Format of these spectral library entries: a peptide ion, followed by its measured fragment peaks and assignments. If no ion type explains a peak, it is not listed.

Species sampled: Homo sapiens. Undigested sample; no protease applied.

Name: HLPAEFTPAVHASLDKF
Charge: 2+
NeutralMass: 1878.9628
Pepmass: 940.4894
mz_array: [141.102, 169.097, 209.102, 223.155, 244.129, 249.123, 251.150, 270.144, 277.117, 294.181, 298.139, 405.225, 417.214, 445.208, 476.263, 546.256, 609.328, 680.361, 817.420, 916.486, 1084.579, 1185.625, 1332.688, 1611.821, 1629.826]
intensity_array: [40, 79, 38, 999, 23, 26, 831, 22, 22, 29, 118, 30, 28, 36, 59, 50, 21, 28, 108, 23, 133, 44, 23, 30, 246]
annotation: ["int PA-CO", "int PA", "int HA", "a2", "int DK", "int FT", "b2", "int TPA", "int EF", "y2", "int PAE", "int PAVH", "int FTPA", "int PAEF", "int PAVHA", "int PAEFT", "y5", "y6", "y7", "y8", "y10", "y11", "y12", "y15-H2O", "y15"]
Match confidence: confident

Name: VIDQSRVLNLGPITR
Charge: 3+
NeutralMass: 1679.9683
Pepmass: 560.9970
mz_array: [127.087, 155.081, 158.092, 175.119, 183.149, 185.165, 200.139, 211.143, 213.159, 228.135, 243.655, 244.093, 259.139, 276.167, 350.192, 389.251, 469.277, 486.303, 487.226, 526.299, 543.325, 569.855, 613.371, 656.407, 668.397, 668.890, 671.387, 677.401, 699.379, 725.908, 726.405, 734.914, 753.426, 770.451, 791.456, 798.443, 883.535, 911.525, 982.604, 1025.575, 1208.716]
intensity_array: [24, 44, 42, 220, 62, 933, 20, 27, 166, 26, 55, 75, 87, 62, 21, 34, 40, 193, 61, 50, 327, 24, 96, 114, 60, 140, 22, 504, 99, 36, 122, 999, 30, 175, 243, 36, 110, 21, 85, 73, 39]
annotation: ["int GP-CO", "int GP", "y1-NH3", "y1", "int PI-CO", "a2", "int LN-CO", "int PI", "b2", "int LN", "y4^2", "int DQ", "y2-NH3", "y2", "b6^2", "y3", "y4-NH3", "y4", "int DQSR", "y5-NH3", "y5", "y10^2", "y11^2", "y6", "y12-H2O^2", "y12-NH3^2", "a6", "y12^2", "b6", "y13-H2O^2", "y13-NH3^2", "y13^2", "y7-NH3", "y7", "y14^2", "b7", "y8", "b8", "y9", "b9", "y11-NH3"]
Match confidence: confident